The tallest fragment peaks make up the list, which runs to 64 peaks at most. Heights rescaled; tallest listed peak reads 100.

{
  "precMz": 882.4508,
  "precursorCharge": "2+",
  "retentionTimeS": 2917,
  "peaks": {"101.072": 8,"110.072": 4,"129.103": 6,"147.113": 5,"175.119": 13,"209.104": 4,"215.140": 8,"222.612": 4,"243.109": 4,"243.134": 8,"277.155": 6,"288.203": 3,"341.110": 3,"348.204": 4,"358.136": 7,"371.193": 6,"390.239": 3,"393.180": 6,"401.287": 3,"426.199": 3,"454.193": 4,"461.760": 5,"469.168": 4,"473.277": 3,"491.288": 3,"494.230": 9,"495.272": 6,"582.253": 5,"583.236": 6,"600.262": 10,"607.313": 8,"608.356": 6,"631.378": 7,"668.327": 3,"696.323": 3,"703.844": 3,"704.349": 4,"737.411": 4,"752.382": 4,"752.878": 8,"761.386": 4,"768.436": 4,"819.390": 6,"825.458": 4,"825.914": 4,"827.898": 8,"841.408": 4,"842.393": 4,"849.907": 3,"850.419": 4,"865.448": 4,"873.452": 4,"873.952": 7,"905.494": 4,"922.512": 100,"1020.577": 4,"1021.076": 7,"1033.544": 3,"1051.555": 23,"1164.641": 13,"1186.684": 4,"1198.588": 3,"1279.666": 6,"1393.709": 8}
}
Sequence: LEQNDLEPGHTELLR
Confidence in the match: 99%
Modified residues: none
Elemental formula: C75H122N22O27
Error: +1.2 ppm
Bond coverage: 13 of 14
From protein: FAS-associated death domain protein (FADD, Q13158)
Residues: 50-64
Labelled peaks: y8 = 922.512, y9 = 1051.555, y10 = 1164.641, y1 = 175.119, b5 = 600.262, y13-NH3 2+ = 752.878, a2 = 215.140, y12 = 1393.709, imm(Q) = 101.072, b2 = 243.134, QND internal = 358.136, precursor-H2O 2+ M+1 = 873.952, y5 = 631.378, b5-NH3 = 583.236, y11 = 1279.666, b3 = 371.193, y8 2+ = 461.760, b5-H2O = 582.253, y7 = 825.458, y14 2+ = 825.914, y13 2+ = 761.386, precursor-H2O 2+ = 873.452, imm(H) = 110.072, y13-H2O 2+ = 752.382, b7 = 842.393, y6 = 768.436, QN internal = 243.109, y8-NH3 = 905.494, y2 = 288.203, y3 = 401.287, y9-H2O = 1033.544, b6-NH3 = 696.323

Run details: The sample was sourced from Homo sapiens. Experimental condition: material: bladder tissue; method: LC-MS/MS, Q Exactive HF. The experiment used HCD for fragmentation.